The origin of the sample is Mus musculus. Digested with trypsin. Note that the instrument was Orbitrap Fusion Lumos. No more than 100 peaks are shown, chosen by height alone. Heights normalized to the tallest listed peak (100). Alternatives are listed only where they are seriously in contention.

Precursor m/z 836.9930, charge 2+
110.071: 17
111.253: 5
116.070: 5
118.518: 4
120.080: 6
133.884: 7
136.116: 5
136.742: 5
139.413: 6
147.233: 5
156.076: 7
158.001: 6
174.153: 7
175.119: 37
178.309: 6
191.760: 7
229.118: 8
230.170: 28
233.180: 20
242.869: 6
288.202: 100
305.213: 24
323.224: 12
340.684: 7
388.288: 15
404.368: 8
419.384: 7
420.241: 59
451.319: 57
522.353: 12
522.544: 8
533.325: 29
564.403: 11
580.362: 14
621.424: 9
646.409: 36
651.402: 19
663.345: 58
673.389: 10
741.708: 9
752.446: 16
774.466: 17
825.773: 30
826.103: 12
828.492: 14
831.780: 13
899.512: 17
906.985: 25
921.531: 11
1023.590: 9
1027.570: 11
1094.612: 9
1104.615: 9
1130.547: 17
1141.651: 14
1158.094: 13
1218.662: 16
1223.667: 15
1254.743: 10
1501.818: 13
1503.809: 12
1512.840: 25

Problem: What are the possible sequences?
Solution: {"(tmtpro)-DIIQFTAEK(tmtpro)": 0.99}

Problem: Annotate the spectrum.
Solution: 451.319 [y1], 580.362 [y2], 651.402 [y3], 752.446 [y4], 899.512 [y5], 1027.570 [y6], 420.241 [b1], 533.325 [b2], 646.409 [b3], 774.466 [b4], 921.531 [b5], 120.080 [immonium F], 305.213 [whole tag]

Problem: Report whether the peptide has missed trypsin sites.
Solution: No missed cleavages.

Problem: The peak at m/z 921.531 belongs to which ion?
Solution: The peak at m/z 921.531 comes from b5, that is, the first 5 residues (DIIQF), charge 1+.

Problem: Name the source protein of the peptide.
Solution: Molybdopterin synthase catalytic subunit (Mocs2, Q9Z223), residues 45 to 53.

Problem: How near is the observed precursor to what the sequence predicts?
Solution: With a calculated m/z of 836.9919, the error comes to +1.3 ppm.